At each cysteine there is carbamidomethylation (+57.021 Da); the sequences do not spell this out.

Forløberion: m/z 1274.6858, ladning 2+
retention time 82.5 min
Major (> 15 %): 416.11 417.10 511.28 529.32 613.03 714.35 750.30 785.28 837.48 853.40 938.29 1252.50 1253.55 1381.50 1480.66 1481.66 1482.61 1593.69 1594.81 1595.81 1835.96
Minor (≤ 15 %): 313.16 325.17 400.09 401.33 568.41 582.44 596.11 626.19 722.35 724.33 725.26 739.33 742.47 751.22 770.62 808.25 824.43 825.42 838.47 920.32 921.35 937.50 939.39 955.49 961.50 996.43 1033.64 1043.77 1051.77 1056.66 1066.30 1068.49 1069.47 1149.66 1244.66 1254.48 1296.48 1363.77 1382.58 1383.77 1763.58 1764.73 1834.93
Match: NVVDANTAGIIVEPVQGEGGVIPATK
Reliability: fairly confident
Next best: none found
Chemical formula: C111H186N30O38; Explained intensity: 68%; Cleavages seen: 12 of 25; Protein match: Acetylornithine aminotransferase (argD, D6GTY0); Location: 183-208; Taxon: Filifactor alocis; Residues whose order the peaks leave open: N1-V3, D4-N6, G9-I10, P14-V15, Q16-E18, G19-V21, P23-K26
Interpreted peaks: 416.11 y4, 529.32 y5, 742.47 y8, 1056.66 y11, 1252.50 y13, 1381.50 y14, 1480.66 y15, 1593.69 y16, 1834.93 y19, 313.16 b3, 613.03 b6, 714.35 b7, 785.28 b8, 955.49 b10, 1068.49 b11, 1296.48 b13, 511.28 y5-H2O, 724.33 y8-H2O, 725.26 y8-NH3, 853.40 y9-H2O, 596.11 b6-NH3, 824.43 b9-H2O, 937.50 b10-H2O, 938.29 b10-NH3, 1149.66 b12-H2O, 400.09 a4, 417.10 y4 iso1, 825.42 b9-H2O iso1, 939.39 b10-NH3 iso1, 1069.47 b11 iso1, 1253.55 y13 iso1, 1382.58 y14 iso1, 1481.66 y15 iso1, 1594.81 y16 iso1

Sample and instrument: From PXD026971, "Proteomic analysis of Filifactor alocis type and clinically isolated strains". The analysed material came from Filifactor alocis. Sample details: material: cells; medium: fastidious anaerobe agar; time: 3 days; extract: tryptic digest (PreOmics iST). The digestion used trypsin. Instrument: Orbitrap Fusion; fragmentation: HCD. The fragment scans are low resolution (about ±0.5 m/z).